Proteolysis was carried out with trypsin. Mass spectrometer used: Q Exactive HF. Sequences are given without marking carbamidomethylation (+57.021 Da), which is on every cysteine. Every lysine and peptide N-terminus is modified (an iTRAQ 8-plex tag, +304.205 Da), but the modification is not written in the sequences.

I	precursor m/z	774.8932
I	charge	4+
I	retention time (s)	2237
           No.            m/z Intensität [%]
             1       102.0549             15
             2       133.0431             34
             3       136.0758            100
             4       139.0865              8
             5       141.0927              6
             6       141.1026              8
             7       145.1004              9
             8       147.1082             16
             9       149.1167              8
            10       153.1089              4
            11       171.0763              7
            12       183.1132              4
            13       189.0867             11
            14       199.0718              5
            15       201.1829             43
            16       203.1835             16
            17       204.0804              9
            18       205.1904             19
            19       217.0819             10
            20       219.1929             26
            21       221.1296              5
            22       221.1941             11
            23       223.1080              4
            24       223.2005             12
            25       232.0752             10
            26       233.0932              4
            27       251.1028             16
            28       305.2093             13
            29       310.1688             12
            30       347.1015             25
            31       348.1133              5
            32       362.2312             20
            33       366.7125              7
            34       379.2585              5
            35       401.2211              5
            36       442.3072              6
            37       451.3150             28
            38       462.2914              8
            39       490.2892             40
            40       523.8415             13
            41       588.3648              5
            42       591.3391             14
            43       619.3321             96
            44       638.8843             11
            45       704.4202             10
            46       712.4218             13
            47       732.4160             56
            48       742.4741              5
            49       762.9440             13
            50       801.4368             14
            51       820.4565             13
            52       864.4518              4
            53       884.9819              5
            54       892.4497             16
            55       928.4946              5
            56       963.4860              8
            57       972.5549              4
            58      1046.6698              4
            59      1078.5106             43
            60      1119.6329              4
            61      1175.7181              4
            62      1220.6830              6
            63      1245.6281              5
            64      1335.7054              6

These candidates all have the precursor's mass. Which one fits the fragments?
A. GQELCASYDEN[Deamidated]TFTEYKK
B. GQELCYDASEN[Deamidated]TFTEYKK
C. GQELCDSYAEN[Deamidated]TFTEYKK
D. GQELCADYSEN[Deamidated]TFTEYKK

Candidate D. b and y ion matches: 17 for A, 17 for B, 16 for C and 19 for D.

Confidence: firm, 99%
Matched peaks: 102.0549 imm(E), 133.0431 imm(C(cam)), 136.0758 imm(Y), 189.0867 internal-SE-CO, 199.0718 internal-SE-H2O, 204.0804 internal-CA-CO, 217.0819 internal-SE, 223.1080 internal-YS-CO, 232.0752 internal-CA, 233.0932 internal-YS-H2O, 251.1028 internal-YS, 305.2093 intact tag, 347.1015 internal-CAD, 362.2312 b1, 442.3072 y2(2+), 451.3150 y1, 462.2914 a2, 490.2892 b2, 523.8415 y3(2+), 588.3648 y4(2+), 591.3391 a3, 619.3321 b3, 638.8843 y5(2+), 704.4202 a4, 712.4218 y6(2+), 732.4160 b4, 762.9440 y7(2+), 820.4565 y8(2+), 864.4518 a5, 884.9819 y9(2+), 892.4497 b5, 928.4946 y10(2+), 963.4860 b6, 1046.6698 y3, 1078.5106 b7, 1175.7181 y4